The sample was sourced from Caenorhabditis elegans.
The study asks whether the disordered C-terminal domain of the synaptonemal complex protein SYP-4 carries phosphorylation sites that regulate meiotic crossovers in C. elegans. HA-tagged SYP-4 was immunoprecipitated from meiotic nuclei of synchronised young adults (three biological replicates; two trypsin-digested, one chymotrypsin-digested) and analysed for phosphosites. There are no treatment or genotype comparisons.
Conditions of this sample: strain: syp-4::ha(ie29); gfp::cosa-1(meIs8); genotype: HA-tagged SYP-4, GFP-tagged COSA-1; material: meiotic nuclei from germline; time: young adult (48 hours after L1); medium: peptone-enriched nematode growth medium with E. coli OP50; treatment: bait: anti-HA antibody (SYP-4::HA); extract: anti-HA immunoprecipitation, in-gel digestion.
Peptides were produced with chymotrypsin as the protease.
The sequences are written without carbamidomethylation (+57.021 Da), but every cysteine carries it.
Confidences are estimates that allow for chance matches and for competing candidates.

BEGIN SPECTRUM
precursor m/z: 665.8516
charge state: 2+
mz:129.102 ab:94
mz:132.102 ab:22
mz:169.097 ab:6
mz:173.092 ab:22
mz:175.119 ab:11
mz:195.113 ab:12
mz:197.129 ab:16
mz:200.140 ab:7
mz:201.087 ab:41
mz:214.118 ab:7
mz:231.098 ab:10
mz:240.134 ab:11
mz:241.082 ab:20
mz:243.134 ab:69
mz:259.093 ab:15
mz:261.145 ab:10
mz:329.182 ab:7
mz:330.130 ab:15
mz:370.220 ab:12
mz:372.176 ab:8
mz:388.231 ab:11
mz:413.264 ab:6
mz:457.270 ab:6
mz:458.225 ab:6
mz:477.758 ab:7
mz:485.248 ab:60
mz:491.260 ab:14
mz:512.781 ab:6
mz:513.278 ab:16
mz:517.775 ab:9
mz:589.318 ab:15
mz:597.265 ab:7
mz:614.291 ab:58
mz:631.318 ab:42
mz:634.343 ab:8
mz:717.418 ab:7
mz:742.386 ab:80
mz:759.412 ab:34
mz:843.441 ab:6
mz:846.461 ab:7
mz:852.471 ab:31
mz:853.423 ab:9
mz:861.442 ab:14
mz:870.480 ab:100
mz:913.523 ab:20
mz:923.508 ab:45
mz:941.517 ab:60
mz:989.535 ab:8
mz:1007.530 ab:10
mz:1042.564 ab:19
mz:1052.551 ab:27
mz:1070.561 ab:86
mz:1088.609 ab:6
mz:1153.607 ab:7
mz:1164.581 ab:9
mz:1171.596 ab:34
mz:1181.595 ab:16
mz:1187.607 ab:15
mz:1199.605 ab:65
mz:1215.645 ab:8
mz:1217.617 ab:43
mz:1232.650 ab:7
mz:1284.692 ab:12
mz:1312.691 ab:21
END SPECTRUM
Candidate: VNRDEKKAEEL
P(correct): 99%
Other candidates: none
Mass error: -0.1 ppm
Ion assignments:
  132.102 y1
  261.145 y2
  589.318 y5
  717.418 y6
  846.461 y7
  214.118 b2
  370.220 b3
  485.248 b4
  614.291 b5
  742.386 b6
  870.480 b7
  941.517 b8
  1070.561 b9
  1199.605 b10
  243.134 y2-H2O
  372.176 y3-H2O
  597.265 b5-NH3
  852.471 b7-H2O
  923.508 b8-H2O
  1052.551 b9-H2O
  1181.595 b10-H2O
  913.523 a8
  1042.564 a9
  173.092 internal AE-CO
  200.140 internal KA
  201.087 internal AE
  231.098 internal EE-CO
  241.082 internal EE-H2O
  259.093 internal EE
  329.182 internal KAE
  330.130 internal AEE
  458.225 internal KAEE